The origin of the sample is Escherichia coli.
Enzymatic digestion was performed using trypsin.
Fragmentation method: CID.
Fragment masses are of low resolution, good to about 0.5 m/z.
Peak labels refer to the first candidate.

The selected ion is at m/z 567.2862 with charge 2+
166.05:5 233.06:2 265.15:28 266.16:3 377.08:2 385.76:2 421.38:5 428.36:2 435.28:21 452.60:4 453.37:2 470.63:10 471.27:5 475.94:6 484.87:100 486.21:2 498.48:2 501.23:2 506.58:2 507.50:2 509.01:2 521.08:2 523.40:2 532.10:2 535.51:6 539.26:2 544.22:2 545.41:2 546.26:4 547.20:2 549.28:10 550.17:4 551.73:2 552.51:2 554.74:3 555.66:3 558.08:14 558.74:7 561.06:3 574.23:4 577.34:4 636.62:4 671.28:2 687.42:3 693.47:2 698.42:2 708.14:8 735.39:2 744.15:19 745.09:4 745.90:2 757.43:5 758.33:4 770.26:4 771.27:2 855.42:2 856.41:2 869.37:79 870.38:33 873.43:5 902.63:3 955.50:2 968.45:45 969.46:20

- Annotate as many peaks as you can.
  166.05,y1
265.15,y2
687.42,y6
873.43,y8
671.28,b6
770.26,b7
869.37,b8
435.28,b8²⁺
968.45,b9
484.87,b9²⁺ or y9-H2O²⁺
558.08,p-H2O²⁺
771.27,b7 13C
870.38,b8 13C
969.46,b9 13C

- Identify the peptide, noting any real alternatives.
  M[Oxidation]LDASHVVVF
Confidence: 0.99